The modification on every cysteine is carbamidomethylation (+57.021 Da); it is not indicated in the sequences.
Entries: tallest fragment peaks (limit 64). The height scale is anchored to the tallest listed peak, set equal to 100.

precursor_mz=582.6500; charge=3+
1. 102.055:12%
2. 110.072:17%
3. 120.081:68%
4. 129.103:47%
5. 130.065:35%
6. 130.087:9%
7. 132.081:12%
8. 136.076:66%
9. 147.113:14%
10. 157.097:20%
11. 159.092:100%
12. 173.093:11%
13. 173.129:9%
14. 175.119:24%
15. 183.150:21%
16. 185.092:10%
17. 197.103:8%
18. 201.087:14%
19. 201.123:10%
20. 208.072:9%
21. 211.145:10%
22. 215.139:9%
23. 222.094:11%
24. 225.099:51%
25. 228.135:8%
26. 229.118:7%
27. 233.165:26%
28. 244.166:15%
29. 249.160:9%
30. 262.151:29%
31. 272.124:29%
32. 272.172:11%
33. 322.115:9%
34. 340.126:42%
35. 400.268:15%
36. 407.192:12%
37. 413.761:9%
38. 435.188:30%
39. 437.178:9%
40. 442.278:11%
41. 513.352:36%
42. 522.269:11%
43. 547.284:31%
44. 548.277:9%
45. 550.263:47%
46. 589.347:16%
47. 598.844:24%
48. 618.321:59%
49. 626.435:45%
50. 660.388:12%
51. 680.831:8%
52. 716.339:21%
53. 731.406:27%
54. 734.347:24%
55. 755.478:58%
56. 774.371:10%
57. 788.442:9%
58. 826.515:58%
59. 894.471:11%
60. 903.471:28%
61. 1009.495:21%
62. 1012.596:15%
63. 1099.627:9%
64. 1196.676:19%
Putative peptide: SHDPLPSWAELLRPK
Confidence: confident
Alternative assignments: none in contention
Chemical formula: C80H124N22O22 | Monoisotopic mass: 1744.9261 Da | Error: +1.2 ppm | Explained intensity: 55% | Taxon: Homo sapiens | Precursor neutral mass: 1744.928 Da | Order taken from the database: S1-H2
Explained peaks: E immonium 102.055, H immonium 110.072, y1-18 129.103, y1-17 130.087, y1 147.113, PS-28 internal 157.097, W immonium 159.092, AE-28 internal 173.093, PL-28 internal 183.150, PS internal 185.092, a2 197.103, AE internal 201.087, PL internal 211.145, b2 225.099, y2 244.166, b3-18 322.115, b3 340.126, y3 400.268, y7(2+) 413.761, b4 437.178, y4 513.352, a5 522.269, b5 550.263, y10(2+) 598.844, y5 626.435, b7-18 716.339, b7 734.347, y6 755.478, y7 826.515, y8 1012.596, y9 1099.627, y10 1196.676

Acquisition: Sample: Homo sapiens. Sample conditions: material: bladder tissue; method: LC-MS/MS, Q Exactive HF. The data were collected using HCD fragmentation.